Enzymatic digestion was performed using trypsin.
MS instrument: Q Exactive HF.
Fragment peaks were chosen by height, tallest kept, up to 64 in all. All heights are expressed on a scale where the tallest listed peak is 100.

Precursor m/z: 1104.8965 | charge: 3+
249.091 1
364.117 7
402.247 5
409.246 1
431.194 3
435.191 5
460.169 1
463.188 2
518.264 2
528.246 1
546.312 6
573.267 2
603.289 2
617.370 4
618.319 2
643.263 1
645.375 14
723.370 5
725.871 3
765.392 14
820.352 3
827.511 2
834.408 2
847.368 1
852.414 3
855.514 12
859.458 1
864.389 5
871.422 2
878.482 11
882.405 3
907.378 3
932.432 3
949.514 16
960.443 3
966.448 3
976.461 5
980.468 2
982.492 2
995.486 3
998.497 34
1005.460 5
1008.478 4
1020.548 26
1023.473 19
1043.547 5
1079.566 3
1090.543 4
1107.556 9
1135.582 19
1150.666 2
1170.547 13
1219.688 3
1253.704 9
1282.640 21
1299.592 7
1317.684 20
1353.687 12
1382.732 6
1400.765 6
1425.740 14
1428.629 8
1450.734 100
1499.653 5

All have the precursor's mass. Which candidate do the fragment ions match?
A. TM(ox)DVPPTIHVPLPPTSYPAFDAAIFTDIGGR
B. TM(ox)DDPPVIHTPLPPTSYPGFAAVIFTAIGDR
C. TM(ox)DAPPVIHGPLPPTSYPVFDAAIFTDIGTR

TM(ox)DVPPTIHVPLPPTSYPAFDAAIFTDIGGR, option A. Counting the matched b and y ions gives 20 for A, 3 for B and 3 for C.

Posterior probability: 99%
Ions assigned: 1450.734: y14 | 998.497: y19^2+ | 1020.548: y10 | 1282.640: y12 | 1317.684: b12 | 1135.582: y11 | 949.514: y9 | 1425.740: y27^2+ | 765.392: y7 | 645.375: int. PPTIHV | 1353.687: y13 | 878.482: y8 | 1107.556: b10 | 364.117: b3 | 402.247: y4 | 435.191: a4 | 1008.478: b9 | 725.871: y14^2+ | 431.194: int. PAFD | 463.188: b4 | 618.319: y6 | 871.422: b8 | 573.267: int. PAFDAA | 249.091: b2 | 409.246: int. PPTI